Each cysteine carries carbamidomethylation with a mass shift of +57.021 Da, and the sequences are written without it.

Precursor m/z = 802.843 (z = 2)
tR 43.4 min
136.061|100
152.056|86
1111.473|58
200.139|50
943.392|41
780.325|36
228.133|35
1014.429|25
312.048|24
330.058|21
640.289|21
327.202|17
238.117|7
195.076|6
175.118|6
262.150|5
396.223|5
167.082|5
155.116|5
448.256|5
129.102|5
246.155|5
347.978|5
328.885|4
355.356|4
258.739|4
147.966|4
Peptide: NLVS(ph)PAYCTQESR - very strong, 99%
Chemical formula: C63H102N19O26PS
Monoisotopic mass: 1603.6702 Da
Share of listed intensity explained: 51%
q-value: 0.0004
Protein match: Gamma-taxilin (TXLNG, Q9NUQ3)
Position in protein: 94-106
Peak labels: [(175.118, "y1"), (200.139, "a2"), (228.133, "b2"), (262.150, "y2"), (327.202, "b3"), (396.223, "b4-H3PO4"), (640.289, "y11-H3PO4^2+"), (780.325, "y6"), (943.392, "y7"), (1014.429, "y8"), (1111.473, "y9")]

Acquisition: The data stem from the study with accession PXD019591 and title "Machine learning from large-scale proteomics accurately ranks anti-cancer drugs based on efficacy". The biological material was derived from Homo sapiens. Sample conditions: material: cancer cell line. Digestion was done with trypsin. The experiment used Q Exactive Plus as its mass spectrometer.